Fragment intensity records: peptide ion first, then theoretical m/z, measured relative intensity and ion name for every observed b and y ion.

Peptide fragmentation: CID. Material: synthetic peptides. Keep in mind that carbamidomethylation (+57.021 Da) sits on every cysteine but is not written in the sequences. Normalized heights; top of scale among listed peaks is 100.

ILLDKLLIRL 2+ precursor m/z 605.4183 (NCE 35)
227.175 24 b2
288.203 16 y2
314.231 1 y5++
340.259 6 b3
348.736 1 b6++
378.279 8 y6++
401.287 20 y3
405.278 1 b7++
435.792 10 y7++
455.286 20 b4
461.820 2 b8++
492.334 89 y8++
514.371 47 y4
539.871 99 b9++
548.876 100 y9++
583.381 17 b5
627.455 63 y5
696.465 19 b6
755.550 39 y6
809.549 12 b7
870.577 43 y7
922.634 10 b8
983.661 44 y8
1078.735 4 b9
1096.745 1 y9

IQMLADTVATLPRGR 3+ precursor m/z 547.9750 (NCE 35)
175.119 1 y1
232.140 1 y2
242.150 14 b2
243.151 2 y4++
299.693 1 y5++
350.217 1 y6++
373.190 6 b3
388.242 1 y3
435.269 1 y8++
485.294 1 y4
485.793 5 y9++
486.274 5 b4
543.307 1 y10++
578.825 8 y11++
598.378 1 y5
635.367 20 y12++
672.339 1 b6
700.888 100 y13++
705.892 1 b13++
734.403 1 b14++
764.917 4 y14++
770.463 1 y7
773.386 1 b7
869.532 1 y8
943.492 1 b9
970.579 1 y9
1157.623 1 b11
1269.727 1 y12

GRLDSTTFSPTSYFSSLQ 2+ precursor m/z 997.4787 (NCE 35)
327.214 1 b3
347.193 3 y3
434.225 7 y4
442.241 8 b4
483.238 1 b9++
529.273 2 b5
531.764 1 b10++
581.293 14 y5
582.288 2 b11++
625.804 1 b12++
630.321 11 b6
707.336 1 b13++
731.368 14 b7
744.356 10 y6
780.870 6 b14++
824.386 5 b15++
831.388 8 y7
867.902 4 b16++
878.437 93 b8
924.444 45 b17++
932.436 4 y8
965.469 100 b9
968.968 2 y17++
1029.489 79 y9
1062.521 2 b10
1116.521 74 y10
1163.569 18 b11
1250.601 20 b12
1263.589 11 y11
1364.637 8 y12
1413.664 34 b13
1465.685 3 y13
1552.717 5 y14
1560.733 32 b14
1647.765 14 b15
1667.744 1 y15
1734.797 11 b16
1780.828 1 y16
1847.881 8 b17

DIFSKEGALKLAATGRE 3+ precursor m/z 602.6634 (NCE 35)
181.095 1 y3++
229.118 9 b2
231.619 1 y4++
267.138 1 y5++
296.160 1 b5++
304.162 1 y2
359.198 7 y7++
361.183 12 y3
376.187 7 b3
389.193 1 b7++
423.246 11 y8++
462.231 23 y4
463.219 9 b4
479.788 5 y9++
481.253 2 b9++
515.306 7 y10++
533.268 57 y5
543.817 13 y11++
545.301 5 b10++
591.314 20 b5
604.305 1 y6
608.338 2 y12++
637.361 10 b12++
672.386 16 y13++
672.880 16 b13++
715.902 60 y14++
717.389 72 y7
720.356 7 b6
723.404 4 b14++
751.914 1 b15++
777.378 2 b7
789.436 100 y15++
829.965 8 b16++
845.484 4 y8
848.415 5 b8
958.568 1 y9
961.499 15 b9
1029.605 1 y10
1086.627 1 y11
1089.594 9 b10
1202.678 1 b11
1215.669 1 y12

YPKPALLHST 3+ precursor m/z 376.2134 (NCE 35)
120.066 6 y1
195.113 1 b3++
207.098 3 y2
229.124 3 y4++
261.123 5 b2
279.158 6 b5++
285.666 6 y5++
321.184 1 y6++
335.700 17 b6++
344.156 4 y3
389.218 2 b3
392.242 1 b7++
433.758 8 y8++
457.241 34 y4
460.771 11 b8++
482.285 100 y9++
486.271 2 b4
504.287 14 b9++
557.308 5 b5
570.325 5 y5
641.362 1 y6
670.392 1 b6
738.414 8 y7
783.476 1 b7